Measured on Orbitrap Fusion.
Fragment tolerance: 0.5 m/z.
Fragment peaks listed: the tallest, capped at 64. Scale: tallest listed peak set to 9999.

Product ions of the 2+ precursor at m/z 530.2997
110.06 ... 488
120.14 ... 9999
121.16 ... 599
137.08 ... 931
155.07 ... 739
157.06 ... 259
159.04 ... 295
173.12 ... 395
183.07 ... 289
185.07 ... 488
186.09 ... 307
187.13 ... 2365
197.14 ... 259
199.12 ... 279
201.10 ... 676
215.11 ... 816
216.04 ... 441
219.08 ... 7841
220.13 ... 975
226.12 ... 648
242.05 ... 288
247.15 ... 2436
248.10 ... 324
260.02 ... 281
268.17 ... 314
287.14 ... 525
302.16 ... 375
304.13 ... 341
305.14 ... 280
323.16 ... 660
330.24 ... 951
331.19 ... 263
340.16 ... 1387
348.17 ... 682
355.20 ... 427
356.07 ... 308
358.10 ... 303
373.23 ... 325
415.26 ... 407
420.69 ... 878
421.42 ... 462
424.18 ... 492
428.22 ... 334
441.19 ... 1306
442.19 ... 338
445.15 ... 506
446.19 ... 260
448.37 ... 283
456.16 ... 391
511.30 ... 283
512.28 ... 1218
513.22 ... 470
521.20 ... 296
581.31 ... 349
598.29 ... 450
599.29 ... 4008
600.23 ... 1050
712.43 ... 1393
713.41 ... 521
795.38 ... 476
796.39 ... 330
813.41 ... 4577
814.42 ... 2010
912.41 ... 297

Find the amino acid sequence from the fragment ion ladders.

The 2+ precursor ion, m/z 530.2997, has neutral mass 1058.585 Da.

y ladder from the C-terminus, baseline water + proton = 19.018:
y 155.07: +136.05 = a gap, left open
y 226.12: +71.05 = A
y 340.16: +114.04 = N
y 441.19: +101.03 = T
y 512.28: +71.09 = A
y 599.29: +87.01 = S
y 712.43: +113.14 = L/I
y 813.41: +100.98 = T
y 912.41: +99.00 = V
Between the last y ion and the whole peptide (MH+): 147.18 = F

The b ions, taken from the N-terminus, build up from a proton (1.007):
b2 247.15: +246.14 = tentatively D + M, or F + V, or M(+15.99) + V, order unknown
b3 348.17: +101.02 = T

Partial sequence: FVTLSATNA{136.05}. L = Leu or Ile.

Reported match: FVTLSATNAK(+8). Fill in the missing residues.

- K(+8): calculated 136.109, observed 136.05
Total: 1058.585 Da calculated, 1058.585 Da from the precursor.

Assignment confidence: secure
Fragment annotation:
137.08  y1-H2O+
155.07  y1+
219.08  a2+
226.12  y2+
247.15  b2+
323.16  y3-NH3+
330.24  b3-H2O+
340.16  y3+
348.17  b3+
424.18  y4-NH3+
441.19  y4+
442.19  y4+ iso1
512.28  y5+
513.22  y5+ iso1
581.31  y6-H2O+
599.29  y6+
600.23  y6+ iso1
712.43  y7+
713.41  y7+ iso1
795.38  y8-H2O+
813.41  y8+
814.42  y8+ iso1
912.41  y9+